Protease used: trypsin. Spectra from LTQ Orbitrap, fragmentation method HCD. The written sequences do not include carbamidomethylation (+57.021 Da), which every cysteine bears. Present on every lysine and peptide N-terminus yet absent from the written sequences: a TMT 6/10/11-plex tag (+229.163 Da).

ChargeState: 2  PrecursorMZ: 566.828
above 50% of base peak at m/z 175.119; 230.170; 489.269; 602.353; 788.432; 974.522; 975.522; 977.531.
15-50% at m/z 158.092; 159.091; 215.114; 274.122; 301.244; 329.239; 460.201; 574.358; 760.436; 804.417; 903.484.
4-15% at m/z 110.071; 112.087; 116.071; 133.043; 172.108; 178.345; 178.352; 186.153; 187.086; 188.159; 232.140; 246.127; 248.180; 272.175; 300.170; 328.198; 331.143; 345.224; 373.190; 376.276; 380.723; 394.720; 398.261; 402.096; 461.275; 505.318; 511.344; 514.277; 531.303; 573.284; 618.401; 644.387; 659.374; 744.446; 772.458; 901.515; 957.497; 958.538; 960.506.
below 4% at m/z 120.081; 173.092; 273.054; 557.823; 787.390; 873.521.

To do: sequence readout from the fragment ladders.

Precursor m/z = 566.828, charge = 2+, neutral mass = 1131.641 Da.

y ions in order from the C-terminus, measured from water plus a proton (19.018):
y1 175.119: +156.101 = R
y2 232.140: +57.021 = G
y3 345.224: +113.084 = L/I
y4 531.303: +186.079 = W
y5 644.387: +113.084 = L/I
y6 804.417: +160.030 = C(+57.02)
From: last y ion; to: whole peptide (MH+); difference: 328.23 = V with the terminal +229.16

The b series goes from the N-terminus, and its starting value is a proton (1.007):
b1 329.239: +328.232 = V with the terminal +229.16
b2 489.269: +160.030 = C(+57.02)
b3 602.353: +113.084 = L/I
b4 788.432: +186.079 = W
b5 901.515: +113.083 = L/I
b6 958.538: +57.023 = G
What is left from the last b ion to MH+ less water: 156.10 = R

The peptide that matches is VCLWIGR, with a calculated mass of 1131.643 Da. The mass differences alone cannot distinguish L from I.

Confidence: secure
Peak labels: 112.087 -> R-NH3 immonium; 133.043 -> C(cam) immonium; 158.092 -> y1-NH3+; 159.091 -> W immonium; 175.119 -> y1+; 215.114 -> y2-NH3+; 230.170 -> intact tag; 232.140 -> y2+; 246.127 -> int. CL-CO; 272.175 -> int. LW-CO; 274.122 -> int. CL; 300.170 -> int. LW; 301.244 -> a1+; 328.198 -> y3-NH3+; 329.239 -> b1+; 345.224 -> y3+; 460.201 -> int. CLW; 461.275 -> a2+; 489.269 -> b2+; 514.277 -> y4-NH3+; 531.303 -> y4+; 557.823 -> precursor-H2O++; 573.284 -> int. CLWI; 574.358 -> a3+; 602.353 -> b3+; 644.387 -> y5+; 760.436 -> a4+; 787.390 -> y6-NH3+; 788.432 -> b4+; 804.417 -> y6+; 873.521 -> a5+; 901.515 -> b5+; 958.538 -> b6+